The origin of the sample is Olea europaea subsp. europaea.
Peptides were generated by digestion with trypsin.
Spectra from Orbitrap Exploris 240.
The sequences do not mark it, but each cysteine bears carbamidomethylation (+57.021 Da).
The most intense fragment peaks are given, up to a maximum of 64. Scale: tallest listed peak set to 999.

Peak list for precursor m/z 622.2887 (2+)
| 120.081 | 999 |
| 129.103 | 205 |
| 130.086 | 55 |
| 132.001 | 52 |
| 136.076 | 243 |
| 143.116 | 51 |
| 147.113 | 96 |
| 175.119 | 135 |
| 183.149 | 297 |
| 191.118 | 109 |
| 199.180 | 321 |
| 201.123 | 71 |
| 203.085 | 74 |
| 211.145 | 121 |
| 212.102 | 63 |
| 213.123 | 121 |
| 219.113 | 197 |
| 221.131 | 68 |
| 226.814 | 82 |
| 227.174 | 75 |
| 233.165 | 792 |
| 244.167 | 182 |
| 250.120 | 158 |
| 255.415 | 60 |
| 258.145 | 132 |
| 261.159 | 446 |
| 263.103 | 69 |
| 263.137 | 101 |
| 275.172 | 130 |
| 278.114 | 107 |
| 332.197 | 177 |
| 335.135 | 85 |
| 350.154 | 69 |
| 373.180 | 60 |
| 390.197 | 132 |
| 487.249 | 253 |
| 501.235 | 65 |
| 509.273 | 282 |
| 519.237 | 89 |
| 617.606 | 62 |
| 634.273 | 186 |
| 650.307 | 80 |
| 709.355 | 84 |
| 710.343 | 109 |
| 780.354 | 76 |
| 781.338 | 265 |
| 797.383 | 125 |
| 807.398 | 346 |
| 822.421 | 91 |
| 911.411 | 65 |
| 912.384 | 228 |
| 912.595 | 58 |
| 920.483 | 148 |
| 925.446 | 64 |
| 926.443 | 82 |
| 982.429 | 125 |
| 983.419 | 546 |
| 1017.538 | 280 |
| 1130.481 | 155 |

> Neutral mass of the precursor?
In daltons, 1242.563, from (m/z − 1.00728) × 2.

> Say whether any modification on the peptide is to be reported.
No, nothing to report.

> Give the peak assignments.
147.113 [y1] | 275.172 [y2] | 390.197 [y3] | 519.237 [y4] | 634.273 [y5] | 781.338 [y6] | 912.384 [y7] | 983.419 [y8] | 1130.481 [y9] | 261.159 [b2] | 332.197 [b3] | 129.103 [y1-H2O] | 130.086 [y1-NH3] | 258.145 [y2-NH3] | 501.235 [y4-H2O] | 233.165 [a2] | 191.118 [int(FA-CO)] | 203.085 [int(AM)] | 219.113 [int(FA)] | 263.103 [int(FD)] | 350.154 [int(FAM)] | 120.081 [Imm-F]

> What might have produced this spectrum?
IFAMFDEDQK - 99%

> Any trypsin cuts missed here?
No missed sites.

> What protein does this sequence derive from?
Glucan endo-1,3-beta-glucosidase, acidic-like (OLEA9_A106246, A0A8S0UQC7), residues 310 to 319; it is shared, with other genes numbering 1.

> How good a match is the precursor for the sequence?
Using the theoretical m/z of 622.2868, one obtains an error of +3.0 ppm.

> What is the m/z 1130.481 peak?
Identity of m/z 1130.481: y9 - the last 9 residues (FAMFDEDQK), charge 1+.